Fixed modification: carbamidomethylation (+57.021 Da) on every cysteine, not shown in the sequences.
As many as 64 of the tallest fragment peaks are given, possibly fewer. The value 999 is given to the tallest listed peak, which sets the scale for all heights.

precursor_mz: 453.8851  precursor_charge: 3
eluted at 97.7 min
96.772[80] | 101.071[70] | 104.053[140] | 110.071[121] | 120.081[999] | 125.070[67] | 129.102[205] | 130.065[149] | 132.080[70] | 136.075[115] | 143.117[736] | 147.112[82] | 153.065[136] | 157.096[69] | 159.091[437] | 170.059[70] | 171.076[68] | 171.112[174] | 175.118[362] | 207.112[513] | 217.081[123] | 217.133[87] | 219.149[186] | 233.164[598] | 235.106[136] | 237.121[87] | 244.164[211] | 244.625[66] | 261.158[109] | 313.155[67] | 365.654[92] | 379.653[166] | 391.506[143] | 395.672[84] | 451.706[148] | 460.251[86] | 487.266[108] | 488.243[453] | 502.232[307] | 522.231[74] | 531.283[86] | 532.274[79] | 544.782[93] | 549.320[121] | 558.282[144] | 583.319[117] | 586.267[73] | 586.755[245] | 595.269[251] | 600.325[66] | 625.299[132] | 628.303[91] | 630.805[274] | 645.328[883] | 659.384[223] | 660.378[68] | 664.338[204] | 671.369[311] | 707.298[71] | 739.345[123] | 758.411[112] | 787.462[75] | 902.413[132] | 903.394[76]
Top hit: AVWTYNHPSER (near certain)
Molecular formula: C61H86N18O18
Theoretical neutral mass: 1358.6367 Da
Share of listed intensity explained: 33%
Neutral mass: 1358.633 Da
Order not fixed by the main ion series: A1-V2, P8-E10
Assigned peaks: y1 (175.118), y4 (488.243), y4^2 (244.625), y5 (625.299), y5^2 (313.155), y6 (739.345), y7 (902.413), y7^2 (451.706), y8^2 (502.232), y9^2 (595.269), b2 (171.112), y9-H2O^2 (586.267), y9-NH3^2 (586.755), a2 (143.117), imm. H (110.071), imm. Y (136.075), imm. W (159.091)

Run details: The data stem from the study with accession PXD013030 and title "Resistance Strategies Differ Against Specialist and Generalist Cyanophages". Sample conditions: organism: Synechococcus; treatment: cyanophage infection. The protease used was trypsin. Which instrument and fragmentation? Q Exactive and HCD.